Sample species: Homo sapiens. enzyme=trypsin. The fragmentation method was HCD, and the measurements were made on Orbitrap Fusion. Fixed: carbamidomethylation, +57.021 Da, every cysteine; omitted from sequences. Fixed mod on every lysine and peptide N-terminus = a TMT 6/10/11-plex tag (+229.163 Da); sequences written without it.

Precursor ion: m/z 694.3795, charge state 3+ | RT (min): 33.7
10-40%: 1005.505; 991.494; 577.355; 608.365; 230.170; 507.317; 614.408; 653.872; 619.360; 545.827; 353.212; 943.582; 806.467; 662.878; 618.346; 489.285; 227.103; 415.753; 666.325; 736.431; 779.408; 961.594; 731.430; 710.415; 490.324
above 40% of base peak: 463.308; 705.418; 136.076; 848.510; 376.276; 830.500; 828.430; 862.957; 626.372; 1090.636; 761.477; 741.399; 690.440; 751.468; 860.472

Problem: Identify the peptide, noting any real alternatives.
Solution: FISLASLEYSDYSK (confidence 99%)

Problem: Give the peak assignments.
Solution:
| m/z | ion |
|---|---|
| 136.076 | imm Y |
| 230.170 | tag ion |
| 376.276 | y1 |
| 463.308 | y2 |
| 490.324 | b2 |
| 577.355 | b3 |
| 608.365 | y3-18 |
| 626.372 | y3 |
| 690.440 | b4 |
| 741.399 | y4 |
| 761.477 | b5 |
| 828.430 | y5 |
| 830.500 | b6-18 |
| 848.510 | b6 |
| 943.582 | b7-18 |
| 961.594 | b7 |
| 991.494 | y6 |
| 1090.636 | b8 |